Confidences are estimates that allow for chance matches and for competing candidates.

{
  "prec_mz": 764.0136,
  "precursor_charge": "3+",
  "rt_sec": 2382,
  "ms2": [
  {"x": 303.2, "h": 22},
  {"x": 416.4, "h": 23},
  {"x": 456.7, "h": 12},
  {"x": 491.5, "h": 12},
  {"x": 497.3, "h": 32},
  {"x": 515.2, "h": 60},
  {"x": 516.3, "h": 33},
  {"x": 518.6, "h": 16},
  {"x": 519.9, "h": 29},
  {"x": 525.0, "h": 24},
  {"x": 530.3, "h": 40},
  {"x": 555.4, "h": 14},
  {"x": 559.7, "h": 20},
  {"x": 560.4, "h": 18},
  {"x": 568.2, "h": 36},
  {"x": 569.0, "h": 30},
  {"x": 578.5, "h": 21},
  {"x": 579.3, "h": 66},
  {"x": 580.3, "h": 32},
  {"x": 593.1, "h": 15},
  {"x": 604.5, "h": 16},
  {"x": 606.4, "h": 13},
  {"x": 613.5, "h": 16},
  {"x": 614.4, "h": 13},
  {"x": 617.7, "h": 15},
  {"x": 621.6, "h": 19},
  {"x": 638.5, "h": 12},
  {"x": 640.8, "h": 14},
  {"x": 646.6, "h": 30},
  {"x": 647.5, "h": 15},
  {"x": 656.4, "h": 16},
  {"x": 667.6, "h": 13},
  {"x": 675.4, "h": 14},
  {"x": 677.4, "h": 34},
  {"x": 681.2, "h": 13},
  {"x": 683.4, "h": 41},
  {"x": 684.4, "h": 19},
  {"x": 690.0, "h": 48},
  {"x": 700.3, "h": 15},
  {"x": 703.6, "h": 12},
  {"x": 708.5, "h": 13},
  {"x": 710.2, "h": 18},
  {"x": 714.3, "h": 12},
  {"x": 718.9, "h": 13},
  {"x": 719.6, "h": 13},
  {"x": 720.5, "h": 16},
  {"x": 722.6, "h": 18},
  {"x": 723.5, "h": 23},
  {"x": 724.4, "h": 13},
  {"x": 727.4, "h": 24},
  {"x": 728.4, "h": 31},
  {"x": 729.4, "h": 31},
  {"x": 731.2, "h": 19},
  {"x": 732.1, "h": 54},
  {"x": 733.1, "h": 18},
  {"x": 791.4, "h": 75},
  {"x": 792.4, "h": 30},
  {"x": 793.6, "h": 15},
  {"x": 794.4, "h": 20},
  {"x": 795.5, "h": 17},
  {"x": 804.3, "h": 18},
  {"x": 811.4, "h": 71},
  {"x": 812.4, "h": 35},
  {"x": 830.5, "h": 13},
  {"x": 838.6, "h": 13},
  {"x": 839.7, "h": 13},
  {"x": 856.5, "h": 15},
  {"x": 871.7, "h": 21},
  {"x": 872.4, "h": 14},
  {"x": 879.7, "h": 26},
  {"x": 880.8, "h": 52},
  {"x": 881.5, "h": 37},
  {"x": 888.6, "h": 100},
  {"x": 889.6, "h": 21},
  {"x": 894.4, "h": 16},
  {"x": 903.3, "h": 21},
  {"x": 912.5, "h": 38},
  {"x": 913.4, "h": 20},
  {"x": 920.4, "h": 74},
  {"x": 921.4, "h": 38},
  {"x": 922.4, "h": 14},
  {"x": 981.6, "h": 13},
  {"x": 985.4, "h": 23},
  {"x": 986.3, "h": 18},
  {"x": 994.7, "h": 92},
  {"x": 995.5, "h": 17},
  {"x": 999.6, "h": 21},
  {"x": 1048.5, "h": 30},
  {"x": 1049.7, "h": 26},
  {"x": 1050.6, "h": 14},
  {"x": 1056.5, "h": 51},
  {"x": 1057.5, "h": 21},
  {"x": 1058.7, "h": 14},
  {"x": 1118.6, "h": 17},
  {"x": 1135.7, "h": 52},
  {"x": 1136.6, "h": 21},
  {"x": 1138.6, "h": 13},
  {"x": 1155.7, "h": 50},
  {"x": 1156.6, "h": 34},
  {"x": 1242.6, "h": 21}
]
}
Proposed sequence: C(+57.02)N(-17.03)KEPAQTSGVSQENM(+15.99)NLQR - low
Fragment ions:
303.2: y2
416.4: y3
530.3: y4
677.4: y5
791.4: y6
920.4: y7
1048.5: y8
1135.7: y9
646.6: y11++
690.0: y12++
804.3: y14++
888.6: y16++
515.2: b4
683.4: b6
811.4: b7
912.5: b8
456.7: b8++
1056.5: b10
578.5: b11++
1242.6: b12
880.8: b16++
994.7: b18++
794.4: b7-NH3
519.9: b10-H2O++
684.4: b6 13C
792.4: y6 13C
812.4: b7 13C
913.4: b8 13C
921.4: y7 13C
1057.5: b10 13C
1136.6: y9 13C

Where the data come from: Derived from Arabidopsis thaliana. Sample conditions: strain: Col-0; material: whole seedlings; genotype: overexpression of GFP-MRF7; treatment: GFP-Trap pull-down; time: 2 weeks; medium: half-strength MS agar; extract: GFP-Trap co-immunoprecipitate, in-gel trypsin digest. Proteins were proteolysed with trypsin. The mass spectrometer used was LTQ Orbitrap Velos, with CID as the fragmentation method. Fragment m/z values are accurate only to about 0.5.